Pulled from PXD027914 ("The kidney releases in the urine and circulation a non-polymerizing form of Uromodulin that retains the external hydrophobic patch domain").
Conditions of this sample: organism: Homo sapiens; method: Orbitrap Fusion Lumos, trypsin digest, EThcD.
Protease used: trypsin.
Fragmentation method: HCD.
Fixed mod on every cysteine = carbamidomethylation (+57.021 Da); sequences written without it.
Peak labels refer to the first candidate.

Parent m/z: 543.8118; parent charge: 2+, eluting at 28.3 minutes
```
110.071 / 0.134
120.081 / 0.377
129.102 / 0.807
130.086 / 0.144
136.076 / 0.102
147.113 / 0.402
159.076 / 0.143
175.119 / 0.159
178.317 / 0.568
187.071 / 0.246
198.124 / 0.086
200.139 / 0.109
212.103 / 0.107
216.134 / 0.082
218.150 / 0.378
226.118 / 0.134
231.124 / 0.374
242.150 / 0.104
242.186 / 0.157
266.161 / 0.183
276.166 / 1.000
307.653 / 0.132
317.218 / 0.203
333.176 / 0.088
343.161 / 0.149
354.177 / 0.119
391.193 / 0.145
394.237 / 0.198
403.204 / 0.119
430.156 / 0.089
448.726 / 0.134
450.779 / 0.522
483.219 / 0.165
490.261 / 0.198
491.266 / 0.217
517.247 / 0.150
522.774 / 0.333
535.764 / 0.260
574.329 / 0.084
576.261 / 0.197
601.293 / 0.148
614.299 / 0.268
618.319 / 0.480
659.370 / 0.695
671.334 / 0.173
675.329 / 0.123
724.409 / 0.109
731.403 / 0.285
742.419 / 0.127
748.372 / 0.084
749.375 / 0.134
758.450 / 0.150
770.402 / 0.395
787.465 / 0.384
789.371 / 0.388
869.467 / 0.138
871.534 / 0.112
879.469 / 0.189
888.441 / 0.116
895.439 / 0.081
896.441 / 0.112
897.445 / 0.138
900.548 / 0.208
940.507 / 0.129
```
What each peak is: {"y1": 147.113, "y2": 218.150, "y3": 317.218, "y6": 659.370, "y7": 787.465, "y7²⁺": 394.237, "y8": 900.548, "y8²⁺": 450.779, "b2": 187.071, "b6": 671.334, "b7": 770.402, "b8": 869.467, "b9": 940.507, "y1-H2O": 129.102, "y1-NH3": 130.086, "y2-H2O": 200.139, "a2": 159.076, "int. DQV": 343.161}
ID: GELKDQVVAK
Confidence: almost certain
Modified residues: none | Molecular formula: C47H83N13O16 | Monoisotopic mass: 1085.6081 Da | Share of listed intensity explained: 37% | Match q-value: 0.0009 | Termini: one end was not made by the enzyme